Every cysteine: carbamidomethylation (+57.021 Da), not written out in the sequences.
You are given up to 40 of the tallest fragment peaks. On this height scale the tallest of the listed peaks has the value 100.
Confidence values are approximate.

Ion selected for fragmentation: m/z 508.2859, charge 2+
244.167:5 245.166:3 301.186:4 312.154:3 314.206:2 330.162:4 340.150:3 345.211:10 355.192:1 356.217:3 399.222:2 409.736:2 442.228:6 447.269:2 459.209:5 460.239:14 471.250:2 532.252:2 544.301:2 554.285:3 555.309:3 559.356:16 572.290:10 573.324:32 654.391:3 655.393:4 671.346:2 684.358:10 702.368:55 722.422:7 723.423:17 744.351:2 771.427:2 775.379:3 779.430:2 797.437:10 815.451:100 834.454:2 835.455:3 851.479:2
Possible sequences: {"TVLEIDTPK": "very high, 99%"}
Modified residues: none; Chemical formula: C45H78N10O16; Mass error: -2.4 ppm; Organism: Homo sapiens
Annotated peaks: y7 at 815.451 | y6 at 702.368 | y5 at 573.324 | y4 at 460.239 | y7-18 at 797.437 | y3 at 345.211 | y6-18 at 684.358 | y4-18 at 442.228 | y2 at 244.167 | internal EIDT at 459.209 | y5-18 at 555.309 | internal LEI at 356.217 | b3 at 314.206 | y7-18^2 at 399.222

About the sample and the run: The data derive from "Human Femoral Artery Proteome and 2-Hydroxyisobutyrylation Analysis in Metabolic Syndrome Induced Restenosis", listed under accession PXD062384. Sample origin: Homo sapiens. Digest: trypsin. Mass spectrometer used: timsTOF Pro. These are deconvoluted peaks, so an ion of higher charge, the precursor included, can appear at its 1+ m/z.